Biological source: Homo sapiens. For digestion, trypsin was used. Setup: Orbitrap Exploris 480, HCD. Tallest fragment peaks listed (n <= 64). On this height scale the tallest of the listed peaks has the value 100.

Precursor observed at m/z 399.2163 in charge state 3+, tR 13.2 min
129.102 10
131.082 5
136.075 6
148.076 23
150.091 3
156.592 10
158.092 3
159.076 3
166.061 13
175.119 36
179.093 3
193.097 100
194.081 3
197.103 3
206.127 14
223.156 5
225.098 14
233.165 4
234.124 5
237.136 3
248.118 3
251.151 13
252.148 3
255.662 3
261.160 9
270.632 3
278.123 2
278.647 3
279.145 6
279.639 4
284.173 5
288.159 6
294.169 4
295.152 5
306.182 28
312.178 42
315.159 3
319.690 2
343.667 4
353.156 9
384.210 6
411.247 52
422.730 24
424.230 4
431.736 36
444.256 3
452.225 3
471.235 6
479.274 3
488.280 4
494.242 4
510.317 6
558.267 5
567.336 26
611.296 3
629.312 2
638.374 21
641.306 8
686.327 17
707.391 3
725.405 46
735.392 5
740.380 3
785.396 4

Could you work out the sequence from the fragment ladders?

Charge 3+ and m/z 399.2163 put the neutral mass of the precursor at 1194.627 Da.

y series, read from the C-terminus, starting from water plus a proton (19.018):
y1 175.119: +156.101 = R
y2 312.178: +137.059 = H
y3 411.247: +99.069 = V
y4 510.317: +99.070 = V
y5 567.336: +57.019 = G
y6 638.374: +71.038 = A
y7 725.405: +87.031 = S
Remaining mass between the last y ion and MH+: 470.23 = residues not identified by this step

The b ladder begins at 1.007 (a proton) and is read from the N-terminus:
b(n) 471.235: +470.228 = residues not identified by this step
b(n) 558.267: +87.032 = S
b(n) 686.327: +128.060 = a gap that fits Q, or A + G (order open)
b(n) 785.396: +99.069 = V
Remaining mass between the last b ion and MH+ - H2O: 392.23 = residues not identified by this step

What the steps support is (470.228 Da)SAGVVHR; they leave the rest open.

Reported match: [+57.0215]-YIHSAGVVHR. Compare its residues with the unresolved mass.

470.228 = [+57.0215]-YIH (calculated 470.228)
Its calculated mass is 1194.626 Da, and the precursor gives 1194.627.

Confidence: 0.90
Ions assigned: int(SA-CO) (131.08); imm(Y) (136.08); y2++ (156.59); y1-NH3 (158.09); int(SA) (159.08); y1 (175.12); a1 (193.10); int(HS-CO) (197.10); y3++ (206.13); int(IH-CO) (223.16); int(HS) (225.10); int(VH) (237.14); int(IH) (251.15); y4++ (255.66); b4-H2O++ (270.63); b4++ (279.64); y5++ (284.17); y8+++ (288.16); y2-H2O (294.17); y2-NH3 (295.15); a2 (306.18); y2 (312.18); b5++ (315.16); y6++ (319.69); b6++ (343.67); int(HSAG) (353.16); y3 (411.25); y8-H2O++ (422.73); y8++ (431.74); b3 (471.24); y9-H2O++ (479.27); y9++ (488.28); y4 (510.32); b4 (558.27); y5 (567.34); b5-H2O (611.30); y6 (638.37); b6 (686.33); y7-H2O (707.39); y7 (725.41); b7 (785.40)